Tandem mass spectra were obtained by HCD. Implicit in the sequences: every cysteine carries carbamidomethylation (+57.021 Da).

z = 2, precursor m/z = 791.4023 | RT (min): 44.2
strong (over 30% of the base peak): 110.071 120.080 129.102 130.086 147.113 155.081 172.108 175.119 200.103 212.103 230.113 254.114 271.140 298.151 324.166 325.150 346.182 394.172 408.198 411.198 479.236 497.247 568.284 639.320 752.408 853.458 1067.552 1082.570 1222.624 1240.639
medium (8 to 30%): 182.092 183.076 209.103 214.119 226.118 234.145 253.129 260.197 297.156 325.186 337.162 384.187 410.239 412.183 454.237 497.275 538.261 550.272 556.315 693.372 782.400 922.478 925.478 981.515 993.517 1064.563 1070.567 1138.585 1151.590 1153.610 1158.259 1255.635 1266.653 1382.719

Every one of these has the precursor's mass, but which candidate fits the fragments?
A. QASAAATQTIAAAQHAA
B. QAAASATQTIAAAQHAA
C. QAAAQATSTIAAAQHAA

B; QAAASATQTIAAAQHAA. Matches among the b and y ions: 11 for A, 13 for B and 10 for C.

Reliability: 99%
Identified fragments:
m/z 110.07: imm. H
m/z 172.11: a2
m/z 182.09: b2-H2O
m/z 183.08: b2-NH3
m/z 200.10: b2
m/z 209.10: internal-HA
m/z 212.10: internal-TQ-H2O
m/z 214.12: internal-AAA
m/z 230.11: internal-TQ
m/z 253.13: b3-H2O
m/z 254.11: b3-NH3
m/z 271.14: b3
m/z 298.15: y3
m/z 324.17: b4-H2O
m/z 325.15: b4-NH3
m/z 337.16: internal-AQH
m/z 408.20: y4-H2O
m/z 411.20: b5-H2O
m/z 412.18: b5-NH3
m/z 497.25: y5
m/z 568.28: y6
m/z 639.32: y7
m/z 752.41: y8
m/z 782.40: precursor-H2O++
m/z 853.46: y9
m/z 925.48: b10-H2O
m/z 981.52: y10
m/z 1064.56: y11-H2O
m/z 1067.55: b12-H2O
m/z 1082.57: y11
m/z 1138.59: b13-H2O
m/z 1153.61: y12
m/z 1222.62: y13-H2O
m/z 1240.64: y13
m/z 1266.65: b14-H2O
m/z 1382.72: y15